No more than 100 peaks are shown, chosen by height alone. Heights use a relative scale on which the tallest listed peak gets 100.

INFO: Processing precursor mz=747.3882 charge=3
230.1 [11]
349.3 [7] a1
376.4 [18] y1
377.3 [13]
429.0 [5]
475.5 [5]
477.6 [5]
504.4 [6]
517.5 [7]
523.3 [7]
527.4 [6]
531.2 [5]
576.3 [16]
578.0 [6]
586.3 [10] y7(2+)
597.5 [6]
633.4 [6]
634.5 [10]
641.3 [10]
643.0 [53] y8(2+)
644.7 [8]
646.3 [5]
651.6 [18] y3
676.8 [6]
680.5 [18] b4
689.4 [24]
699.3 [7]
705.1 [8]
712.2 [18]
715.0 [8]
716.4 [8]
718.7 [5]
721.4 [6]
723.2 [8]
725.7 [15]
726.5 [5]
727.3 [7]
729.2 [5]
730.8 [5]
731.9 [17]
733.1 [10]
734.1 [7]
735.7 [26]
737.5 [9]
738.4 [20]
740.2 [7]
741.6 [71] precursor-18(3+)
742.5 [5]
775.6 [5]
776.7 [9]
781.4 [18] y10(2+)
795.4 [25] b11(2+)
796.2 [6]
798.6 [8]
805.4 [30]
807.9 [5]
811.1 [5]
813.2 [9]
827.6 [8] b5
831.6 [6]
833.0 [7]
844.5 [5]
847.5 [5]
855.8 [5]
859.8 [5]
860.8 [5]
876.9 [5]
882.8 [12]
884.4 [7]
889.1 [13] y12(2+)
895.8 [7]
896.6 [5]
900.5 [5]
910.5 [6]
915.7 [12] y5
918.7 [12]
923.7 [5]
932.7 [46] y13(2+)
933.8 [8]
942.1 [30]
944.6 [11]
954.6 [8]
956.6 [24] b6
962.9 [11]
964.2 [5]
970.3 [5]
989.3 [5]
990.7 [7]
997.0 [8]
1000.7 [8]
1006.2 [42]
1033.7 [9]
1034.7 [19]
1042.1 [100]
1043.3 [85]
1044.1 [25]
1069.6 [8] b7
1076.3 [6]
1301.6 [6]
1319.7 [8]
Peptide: [TMT6plex]-FSSEFELQQLEQFK[TMT6plex] plus a sodium ion in place of a proton (+21.982 Da), site not determined [good]
Precursor neutral mass: 2239.143 Da

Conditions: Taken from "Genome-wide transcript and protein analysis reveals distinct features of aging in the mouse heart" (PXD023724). The biological source of the sample is Mus musculus. Conditions of this sample: strain: Diversity Outbred; material: heart; mixed in run: 10 mice of ages 6, 12 and 18 months, both sexes. Protein digestion was performed with trypsin. The mass spectrometer used was Orbitrap Fusion, with CID as the fragmentation method. Low-resolution MS/MS; allow 0.5 m/z on fragment masses.